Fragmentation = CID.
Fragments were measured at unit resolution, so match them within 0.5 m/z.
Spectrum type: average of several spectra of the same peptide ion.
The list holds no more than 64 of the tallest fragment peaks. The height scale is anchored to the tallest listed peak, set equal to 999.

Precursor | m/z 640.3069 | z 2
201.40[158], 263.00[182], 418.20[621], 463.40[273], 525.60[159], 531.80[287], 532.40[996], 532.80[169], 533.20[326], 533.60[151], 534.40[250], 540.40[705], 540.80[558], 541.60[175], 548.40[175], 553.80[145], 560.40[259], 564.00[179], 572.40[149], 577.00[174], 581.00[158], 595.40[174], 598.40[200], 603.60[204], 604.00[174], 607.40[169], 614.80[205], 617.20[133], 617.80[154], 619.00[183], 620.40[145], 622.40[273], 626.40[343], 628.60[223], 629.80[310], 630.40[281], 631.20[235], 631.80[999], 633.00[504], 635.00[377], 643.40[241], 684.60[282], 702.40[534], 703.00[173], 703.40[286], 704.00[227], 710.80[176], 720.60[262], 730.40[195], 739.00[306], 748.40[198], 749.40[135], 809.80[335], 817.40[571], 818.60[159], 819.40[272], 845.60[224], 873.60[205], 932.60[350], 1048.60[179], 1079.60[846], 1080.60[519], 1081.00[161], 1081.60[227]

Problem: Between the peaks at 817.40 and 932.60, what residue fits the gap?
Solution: The separation is 115.20, consistent with aspartate (D) at residue mass 115.03.

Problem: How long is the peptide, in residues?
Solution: Length: 11 residues.

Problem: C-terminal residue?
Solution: Arginine, written R.

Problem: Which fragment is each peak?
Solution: 418.20 [y3 +WGR]; 532.40 [y4 +N]; 702.40 [y6 +GI]; 817.40 [y7 +D]; 932.60 [y8 +D]; 1079.60 [y9 +F]; 540.40 [y9++]; 463.40 [b4]; 748.40 [b7 +DGI]; 1048.60 [b9 +NW]; 560.40 [b5-H2O]; 617.20 [b6-H2O]; 730.40 [b7-H2O]; 818.60 [y7 M+1]; 1080.60 [y9 M+1]

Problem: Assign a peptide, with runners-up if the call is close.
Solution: SIFDDGINWGR
Assignment confidence: 99%
Could also be: none

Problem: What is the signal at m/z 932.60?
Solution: Peak m/z 932.60 -> y8: the last 8 residues (DDGINWGR), charge 1+.

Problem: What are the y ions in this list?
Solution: y3, y4, y6, y7, y8 and y9.